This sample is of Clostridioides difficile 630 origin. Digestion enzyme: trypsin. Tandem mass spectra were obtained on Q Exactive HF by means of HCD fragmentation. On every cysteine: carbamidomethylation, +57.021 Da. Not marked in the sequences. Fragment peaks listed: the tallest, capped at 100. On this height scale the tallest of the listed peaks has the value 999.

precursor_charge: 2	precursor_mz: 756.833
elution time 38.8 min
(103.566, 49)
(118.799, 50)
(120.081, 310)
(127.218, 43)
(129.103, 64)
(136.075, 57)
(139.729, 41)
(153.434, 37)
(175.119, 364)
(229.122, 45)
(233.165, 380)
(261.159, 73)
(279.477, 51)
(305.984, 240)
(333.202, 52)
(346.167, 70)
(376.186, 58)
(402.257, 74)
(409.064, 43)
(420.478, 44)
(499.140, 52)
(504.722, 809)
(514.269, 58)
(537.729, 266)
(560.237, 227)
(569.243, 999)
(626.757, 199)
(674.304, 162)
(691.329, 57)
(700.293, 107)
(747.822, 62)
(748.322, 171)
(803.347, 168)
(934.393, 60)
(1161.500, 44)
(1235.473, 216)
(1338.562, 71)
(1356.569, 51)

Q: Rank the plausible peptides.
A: LFDEGMECEARR
Estimated probability: 0.99
Competing matches: none close

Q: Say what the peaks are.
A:
y9++	569.243
y8++	504.722
a2	233.165
y1	175.119
imm. F	120.081
y9-H2O++	560.237
y10-NH3	1235.473
y10++	626.757
precursor-NH3++	748.322
y6-NH3	803.347
y5-NH3	674.304
y11++	700.293
y3	402.257
b2	261.159
b11	1338.562
precursor-H2O++	747.822
y7-NH3	934.393
b3	376.186
y4-NH3	514.269
y5	691.329

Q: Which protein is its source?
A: Uncharacterized protein (CD630_15810, Q186D6), residues 124 to 135.

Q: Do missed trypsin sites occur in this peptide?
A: The count is 1, after R11.

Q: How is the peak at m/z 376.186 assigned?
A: Peak at m/z 376.186, assigned b3: the first 3 residues (LFD), charge 1+.